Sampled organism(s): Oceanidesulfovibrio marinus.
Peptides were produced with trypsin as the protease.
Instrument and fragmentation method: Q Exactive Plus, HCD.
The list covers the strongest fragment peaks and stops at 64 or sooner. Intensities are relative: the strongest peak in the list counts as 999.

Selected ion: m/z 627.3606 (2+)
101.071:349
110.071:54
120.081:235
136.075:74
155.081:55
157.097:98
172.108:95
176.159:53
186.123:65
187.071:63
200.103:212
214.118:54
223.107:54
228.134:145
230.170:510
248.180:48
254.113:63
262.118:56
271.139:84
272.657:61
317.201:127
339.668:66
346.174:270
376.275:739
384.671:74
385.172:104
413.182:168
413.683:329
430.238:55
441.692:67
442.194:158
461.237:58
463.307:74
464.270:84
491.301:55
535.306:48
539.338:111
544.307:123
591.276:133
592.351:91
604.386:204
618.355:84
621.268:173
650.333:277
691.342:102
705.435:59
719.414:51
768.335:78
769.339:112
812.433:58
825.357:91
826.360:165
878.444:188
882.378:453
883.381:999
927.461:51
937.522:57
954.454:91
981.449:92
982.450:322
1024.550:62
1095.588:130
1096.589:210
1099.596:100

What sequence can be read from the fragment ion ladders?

A precursor at m/z 627.3606 with charge 2+ means a neutral mass of 1252.707 Da.

We read the y series from the C-terminus, starting from water plus a proton (19.018):
y1 376.275: +357.257 = K(+229.16)
y2 491.301: +115.026 = D
y3 604.386: +113.085 = L/I
y4 719.414: +115.028 = D
y6 937.522: +218.108 = a gap, perhaps A + F
From: last y ion; to: whole peptide (MH+); difference: 316.19 = S with the terminal +229.16

b series | from N-terminus | start H+ (1.007):
b1 317.201: +316.194 = S with the terminal +229.16
b2 464.270: +147.069 = F
b3 535.306: +71.036 = A
b4 650.333: +115.027 = D
b6 878.444: +228.111 = a gap, perhaps D + L/I, or E + V, or M + P
(MH+ - H2O) less the final b ion: 357.26 = K(+229.16)

(+229.16)-SFADLDK(+229.16) is the matched peptide, and its calculated mass is 1252.707 Da. The masses do not tell L from I, so that choice is not read from the ladders.

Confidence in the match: 0.99
Peak assignments:
* 120.081 = F immonium
* 230.170 = cleaved tag
* 317.201 = b1
* 376.275 = y1
* 464.270 = b2
* 491.301 = y2
* 535.306 = b3
* 604.386 = y3
* 618.355 = prec-H2O²⁺
* 650.333 = b4
* 719.414 = y4
* 878.444 = b6
* 937.522 = y6